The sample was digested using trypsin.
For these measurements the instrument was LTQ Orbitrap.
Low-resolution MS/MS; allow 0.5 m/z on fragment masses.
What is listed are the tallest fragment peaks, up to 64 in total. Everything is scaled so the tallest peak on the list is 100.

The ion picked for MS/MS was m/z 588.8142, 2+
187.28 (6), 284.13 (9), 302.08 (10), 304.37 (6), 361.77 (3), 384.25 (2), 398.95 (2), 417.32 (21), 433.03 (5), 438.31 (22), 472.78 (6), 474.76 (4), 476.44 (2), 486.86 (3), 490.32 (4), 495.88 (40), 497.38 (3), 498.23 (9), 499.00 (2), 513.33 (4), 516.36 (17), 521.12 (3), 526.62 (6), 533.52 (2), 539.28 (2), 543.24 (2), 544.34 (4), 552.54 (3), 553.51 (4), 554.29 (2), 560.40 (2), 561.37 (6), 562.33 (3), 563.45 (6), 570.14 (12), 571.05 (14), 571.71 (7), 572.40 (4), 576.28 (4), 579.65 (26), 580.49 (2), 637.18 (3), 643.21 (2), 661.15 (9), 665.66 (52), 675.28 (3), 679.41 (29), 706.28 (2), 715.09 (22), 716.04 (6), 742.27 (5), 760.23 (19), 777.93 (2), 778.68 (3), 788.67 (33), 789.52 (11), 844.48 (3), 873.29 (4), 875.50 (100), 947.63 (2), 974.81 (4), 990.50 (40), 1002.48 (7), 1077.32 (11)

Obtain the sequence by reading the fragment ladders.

In neutral form, the 2+ precursor at m/z 588.8142 has a mass of 1175.614 Da.

y-ion ladder, read starting at the C-terminus, from H2O plus a proton (19.018):
y? 417.32: +398.30 = an unresolved gap
y? 516.36: +99.04 = V
y? 679.41: +163.05 = Y
y? 875.50: +196.09 = perhaps P + V (order unknown)
y? 990.50: +115.00 = D
y? 1077.32: +86.82 = S
Mass difference, last y ion to MH+: 99.30 = V

From the N-terminus, the b series, with one proton (1.007) as its origin:
b? 187.28: +186.27 = perhaps W, or A + D, or E + G, or S + V (order unknown)
b? 302.08: +114.80 = D
b? 498.23: +196.15 = perhaps P + V (order unknown)
b? 661.15: +162.92 = Y
b? 760.23: +99.08 = V
b? 1002.48: +242.25 = perhaps E + L/I, or K/Q + N (order unknown)
Step from the last b ion to MH+ less water: 156.13 = R

These steps get as far as VSD{196.15}YV{242.25}R, leaving the gaps open.

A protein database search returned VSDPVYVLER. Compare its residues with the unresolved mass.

196.15: PV, 196.121 by calculation
242.25: LE, 242.127 by calculation
Whole peptide: calculated 1175.619 Da, measured 1175.614.

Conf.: 99%
Peak assignments:
187.28 b2
284.13 b3-H2O
302.08 b3
417.32 y3
438.31 y7++
495.88 y8++
498.23 b5
516.36 y4
539.28 y9++
579.65 precursor-H2O++
643.21 b6-H2O
661.15 b6
679.41 y5
742.27 b7-H2O
760.23 b7
875.50 y7
990.50 y8
1002.48 b9
1077.32 y9